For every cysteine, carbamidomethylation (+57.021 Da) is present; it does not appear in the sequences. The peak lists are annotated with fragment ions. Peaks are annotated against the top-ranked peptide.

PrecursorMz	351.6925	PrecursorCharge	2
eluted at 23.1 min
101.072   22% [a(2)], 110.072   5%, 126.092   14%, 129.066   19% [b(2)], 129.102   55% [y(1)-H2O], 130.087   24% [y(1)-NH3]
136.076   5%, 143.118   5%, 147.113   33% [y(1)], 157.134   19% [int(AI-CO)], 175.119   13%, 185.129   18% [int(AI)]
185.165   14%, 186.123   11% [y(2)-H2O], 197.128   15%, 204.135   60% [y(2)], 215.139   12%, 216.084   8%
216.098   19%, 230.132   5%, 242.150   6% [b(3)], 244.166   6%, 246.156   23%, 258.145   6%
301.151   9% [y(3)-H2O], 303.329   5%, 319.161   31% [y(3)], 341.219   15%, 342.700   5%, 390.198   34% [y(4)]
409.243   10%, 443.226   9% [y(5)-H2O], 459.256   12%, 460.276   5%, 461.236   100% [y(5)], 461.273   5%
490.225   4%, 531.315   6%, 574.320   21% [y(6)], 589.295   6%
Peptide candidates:
- GAIAADGK (high, 99%)
Chemical formula: C29H51N9O11
Calculated mass: 701.3708 Da
Intensity explained: 68%
Bond coverage: 6 of 7
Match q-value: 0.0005
From protein: glutamate synthase (NADPH) (NAMH_1569, B9L6G9)
Position in protein: 42-49
Observed mass: 701.370 Da

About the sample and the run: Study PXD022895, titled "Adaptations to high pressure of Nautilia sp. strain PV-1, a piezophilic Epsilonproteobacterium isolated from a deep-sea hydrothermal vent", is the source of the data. The biological material was derived from Nautilia sp. PV-1. The study examines how hydrostatic pressure affects protein expression in a piezophilic, thermophilic, chemolithoautotrophic deep-sea vent bacterium. Cells were grown in a high-pressure continuous culture at high pressure (20 MPa) and low pressure, and in low-pressure batch culture, and compared by label-free spectral-counting proteomics with two biological and two technical replicates. The sample: strain: PV-1; material: cells; genome: NZ_CP026530. The digestion used trypsin. Mass spectrometer used: Q Exactive HF.